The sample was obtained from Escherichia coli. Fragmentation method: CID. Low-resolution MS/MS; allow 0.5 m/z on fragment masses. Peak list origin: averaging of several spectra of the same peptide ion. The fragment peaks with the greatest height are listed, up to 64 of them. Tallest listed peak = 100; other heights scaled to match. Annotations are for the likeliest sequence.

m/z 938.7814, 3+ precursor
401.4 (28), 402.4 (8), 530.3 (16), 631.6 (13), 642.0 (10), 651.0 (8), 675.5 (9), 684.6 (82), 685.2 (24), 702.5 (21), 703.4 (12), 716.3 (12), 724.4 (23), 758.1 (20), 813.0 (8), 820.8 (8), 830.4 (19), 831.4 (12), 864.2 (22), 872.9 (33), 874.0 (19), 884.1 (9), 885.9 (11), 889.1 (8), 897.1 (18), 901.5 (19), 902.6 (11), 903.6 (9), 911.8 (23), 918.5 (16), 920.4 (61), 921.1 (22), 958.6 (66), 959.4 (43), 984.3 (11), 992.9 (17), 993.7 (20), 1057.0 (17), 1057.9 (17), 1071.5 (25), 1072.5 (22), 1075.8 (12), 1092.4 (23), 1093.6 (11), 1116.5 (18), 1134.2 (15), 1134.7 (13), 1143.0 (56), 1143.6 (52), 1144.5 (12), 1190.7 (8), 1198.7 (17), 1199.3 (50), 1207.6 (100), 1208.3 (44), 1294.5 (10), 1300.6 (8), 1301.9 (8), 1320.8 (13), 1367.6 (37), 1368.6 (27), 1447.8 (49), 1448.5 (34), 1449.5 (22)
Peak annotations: b24++ (1207.6), y13++ (684.6), y9 (958.6), b23++ or y11 (1143.0), b14 (1447.8), y9 iso1 (959.4), y13 (1367.6), b17++ (872.9), y3 (401.4), y13 iso1 (1368.6), y10 (1071.5), y21++ (1092.4), b14++ (724.4), y6 (702.5), y14++ (758.1), y7 (830.4), y8 (901.5), b21++ (1057.0), b24-H2O++ (1198.7), y4 (530.3), b23-H2O++ (1134.2), y5 (631.6), b26++ (1320.8), y7 iso1 (831.4), y6 iso1 (703.4), y8 iso1 (902.6), b20-H2O++ (984.3), b13-H2O++ (642.0), y3 iso1 (402.4), b13 (1300.6), b13++ (651.0)
Putative peptide: LLGSFNHGSMANAM[Oxidation]PQALGAQATEPER
How sure: 0.95
Chemical formula: C118H188N36O40S2
Calculated mass: 2813.3225 Da
Matched intensity: 56%
Backbone bonds with an ion: 12 of 26
Protein match: Pyruvate dehydrogenase [ubiquinone] (poxB, P07003)
Protein positions: 399-425
Protein's organism: Escherichia coli
Order not shown by the fragments: L1-N6, H7-A13, P15-A17, P25-E26